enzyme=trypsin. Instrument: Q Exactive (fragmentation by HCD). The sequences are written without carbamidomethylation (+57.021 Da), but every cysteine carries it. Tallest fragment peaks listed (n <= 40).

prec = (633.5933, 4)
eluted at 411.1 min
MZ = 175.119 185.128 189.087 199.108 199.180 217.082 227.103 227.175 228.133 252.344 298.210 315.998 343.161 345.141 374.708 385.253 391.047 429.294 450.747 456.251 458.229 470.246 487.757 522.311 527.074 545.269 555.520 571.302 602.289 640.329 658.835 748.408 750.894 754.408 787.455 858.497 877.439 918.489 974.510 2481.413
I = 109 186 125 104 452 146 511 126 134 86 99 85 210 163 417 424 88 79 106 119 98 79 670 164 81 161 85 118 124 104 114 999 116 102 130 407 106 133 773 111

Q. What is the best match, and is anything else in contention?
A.
1. TDQIIFSLIALINDPEPEHPLR | secure, 99%

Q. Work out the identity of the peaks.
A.
y6	748.41
y8	974.51
y8++	487.76
internal PE	227.10
internal II-CO	199.18
y3	385.25
y6++	374.71
internal IND	343.16
internal IA	185.13
y4	522.31
b3	345.14
y9++	545.27
b2	217.08
internal IN	228.13
b8	918.49
internal II	227.18
a2	189.09
y10++	602.29
b5	571.30
y13++	750.89
y11++	658.84
y1	175.12
y7	877.44
internal PE-CO	199.11
internal LIA	298.21
b4	458.23

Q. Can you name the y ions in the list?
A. y1, y3, y4, y6, y7, y8, y9, y10, y11 and y13.

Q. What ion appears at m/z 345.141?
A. The signal at m/z 345.141 is annotated b3: the first 3 residues (TDQ), charge 1+.

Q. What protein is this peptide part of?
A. E2 ubiquitin-conjugating enzyme (TRIADDRAFT_19187, B3RJL4, Trichoplax adhaerens), residues 101 to 122.